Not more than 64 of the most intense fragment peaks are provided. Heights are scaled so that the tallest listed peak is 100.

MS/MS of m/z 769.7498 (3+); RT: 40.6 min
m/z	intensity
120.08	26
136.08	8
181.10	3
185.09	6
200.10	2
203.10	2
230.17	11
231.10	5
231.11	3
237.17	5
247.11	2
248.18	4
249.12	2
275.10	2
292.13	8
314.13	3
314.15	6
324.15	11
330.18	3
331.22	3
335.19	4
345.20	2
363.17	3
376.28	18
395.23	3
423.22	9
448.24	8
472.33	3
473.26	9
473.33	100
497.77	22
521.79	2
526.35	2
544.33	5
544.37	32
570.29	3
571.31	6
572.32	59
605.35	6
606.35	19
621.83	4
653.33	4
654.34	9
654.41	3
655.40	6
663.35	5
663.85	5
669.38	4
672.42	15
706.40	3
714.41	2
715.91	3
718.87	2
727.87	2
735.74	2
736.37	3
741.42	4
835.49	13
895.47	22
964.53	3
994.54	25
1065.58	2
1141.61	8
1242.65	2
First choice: [TMT6plex]-DQVPPEVFTTEYQAPK[TMT6plex], probability 0.99
Explained intensity: 73%
Precursor neutral mass: 2306.228 Da
Fragment ions:
120.08	26	imm F
136.08	8	imm Y
181.10	3	unassigned
185.09	6	TT-H2O internal
200.10	2	QA internal
203.10	2	TT internal
230.17	11	intact tag
231.10	5	TE internal
231.11	3	FT-H2O internal
237.17	5	y(2)(2+)
247.11	2	unassigned
248.18	4	unassigned
249.12	2	FT internal
275.10	2	unassigned
292.13	8	YQ internal
314.13	3	unassigned
314.15	6	unassigned
324.15	11	PPE internal
330.18	3	unassigned
331.22	3	unassigned
335.19	4	unassigned
345.20	2	b(1)
363.17	3	YQA internal
376.28	18	y(1)
395.23	3	unassigned
423.22	9	VPPE internal
448.24	8	unassigned
472.33	3	unassigned
473.26	9	unassigned
473.33	100	y(2)
497.77	22	unassigned
521.79	2	unassigned
526.35	2	y(3)-H2O
544.33	5	a(3)
544.37	32	y(3)
570.29	3	PPEVF internal
571.31	6	unassigned
572.32	59	b(3)
605.35	6	unassigned
606.35	19	unassigned
621.83	4	unassigned
653.33	4	unassigned
654.34	9	unassigned
654.41	3	y(4)-H2O
655.40	6	y(4)-NH3
663.35	5	unassigned
663.85	5	unassigned
669.38	4	b(4)
672.42	15	y(4)
706.40	3	unassigned
714.41	2	unassigned
715.91	3	unassigned
718.87	2	unassigned
727.87	2	unassigned
735.74	2	unassigned
736.37	3	unassigned
741.42	4	unassigned
835.49	13	y(5)
895.47	22	b(6)
964.53	3	y(6)
994.54	25	b(7)
1065.58	2	y(7)
1141.61	8	b(8)
1242.65	2	b(9)

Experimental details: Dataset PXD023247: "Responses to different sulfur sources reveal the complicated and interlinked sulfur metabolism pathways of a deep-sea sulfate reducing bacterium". The analysed material came from Oceanidesulfovibrio marinus. Sample conditions: run type: fraction series; strain: CS1; material: cells. The peptides result from digestion with trypsin. These are HCD spectra acquired on Q Exactive Plus.